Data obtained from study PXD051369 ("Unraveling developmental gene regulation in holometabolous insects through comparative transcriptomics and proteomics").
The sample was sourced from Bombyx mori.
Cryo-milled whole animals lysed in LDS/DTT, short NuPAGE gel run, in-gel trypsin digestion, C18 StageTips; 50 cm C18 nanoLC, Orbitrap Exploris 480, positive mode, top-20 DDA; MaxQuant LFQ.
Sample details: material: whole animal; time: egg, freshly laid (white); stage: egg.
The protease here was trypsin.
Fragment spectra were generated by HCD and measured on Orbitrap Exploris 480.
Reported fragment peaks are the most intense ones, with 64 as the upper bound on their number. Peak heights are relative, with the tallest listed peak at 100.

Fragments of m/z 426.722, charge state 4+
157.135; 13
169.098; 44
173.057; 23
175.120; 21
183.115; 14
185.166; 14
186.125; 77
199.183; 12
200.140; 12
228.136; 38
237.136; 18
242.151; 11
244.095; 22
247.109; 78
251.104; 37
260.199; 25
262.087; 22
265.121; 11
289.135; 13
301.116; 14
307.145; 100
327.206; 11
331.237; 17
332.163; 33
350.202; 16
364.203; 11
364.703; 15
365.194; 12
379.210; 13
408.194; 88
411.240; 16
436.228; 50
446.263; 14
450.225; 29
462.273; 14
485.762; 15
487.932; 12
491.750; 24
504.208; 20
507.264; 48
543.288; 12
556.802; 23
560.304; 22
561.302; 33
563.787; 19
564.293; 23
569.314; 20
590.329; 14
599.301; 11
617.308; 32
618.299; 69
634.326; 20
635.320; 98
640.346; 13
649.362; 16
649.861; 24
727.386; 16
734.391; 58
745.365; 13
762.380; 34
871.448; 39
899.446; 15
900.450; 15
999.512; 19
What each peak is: 307.145 y2 +C[Carbamidomethyl]K, 408.194 y3 +T, 507.264 y4 +V, 635.320 y5 +Q, 734.391 y6 +V, 871.448 y7 +H, 436.228 y7++, 999.512 y8 +Q, 556.802 y9++ +I, 649.362 y10++ +K[Carbamidomethyl], 244.095 b3 +AGD, 599.301 b10++, 289.135 y2-H2O, 617.308 y5-H2O, 618.299 y5-NH3, 491.750 y8-NH3++, 640.346 y10-H2O++, 173.057 internal GD, 200.140 internal VQ-CO, 228.136 internal VQ, 237.136 internal HV, 242.151 internal IQ, 262.087 internal TC[Carbamidomethyl], 327.206 internal VQV, 365.194 internal QHV, 379.210 internal IQH, 462.273 internal YK[Carbamidomethyl]I, 649.861 y10++ 13C
Candidate peptides:
#1 AGDYK[Carbamidomethyl]IQHVQVTC[Carbamidomethyl]K - moderate, 80%
#2 [Carbamidomethyl]-AGDYKIQHVQVTC[Carbamidomethyl]K - very weak, 5%
The peaks do not settle the modification site.
Precursor neutral mass: 1702.859 Da